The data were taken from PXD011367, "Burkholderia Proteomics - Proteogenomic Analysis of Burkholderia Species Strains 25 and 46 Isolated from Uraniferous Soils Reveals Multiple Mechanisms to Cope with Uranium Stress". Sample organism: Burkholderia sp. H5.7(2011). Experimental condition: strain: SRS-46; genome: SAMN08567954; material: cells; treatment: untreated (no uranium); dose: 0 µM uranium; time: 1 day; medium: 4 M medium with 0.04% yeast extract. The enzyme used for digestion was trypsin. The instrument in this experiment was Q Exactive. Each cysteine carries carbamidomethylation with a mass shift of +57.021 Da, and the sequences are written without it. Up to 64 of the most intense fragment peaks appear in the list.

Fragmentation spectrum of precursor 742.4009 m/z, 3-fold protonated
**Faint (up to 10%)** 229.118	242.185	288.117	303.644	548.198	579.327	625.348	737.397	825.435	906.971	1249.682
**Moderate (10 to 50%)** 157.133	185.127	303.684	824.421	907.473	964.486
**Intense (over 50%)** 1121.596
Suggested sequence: ALIDYDATLKPSLSSAGFVTR - very likely, 90%
Modified residues: none
Molecular formula: C100H161N25O32
Explained intensity: 83%
Bond coverage: 9 of 20
What each peak is: a2 at 157.133, b2 at 185.127, internal-ID at 229.118, internal-LK at 242.185, internal-DAT at 288.117, y5 at 579.327, y12^2 at 625.348, y7 at 737.397, y8 at 824.421, y16^2 at 825.435, y17^2 at 906.971, y18^2 at 964.486, y11 at 1121.596, y12 at 1249.682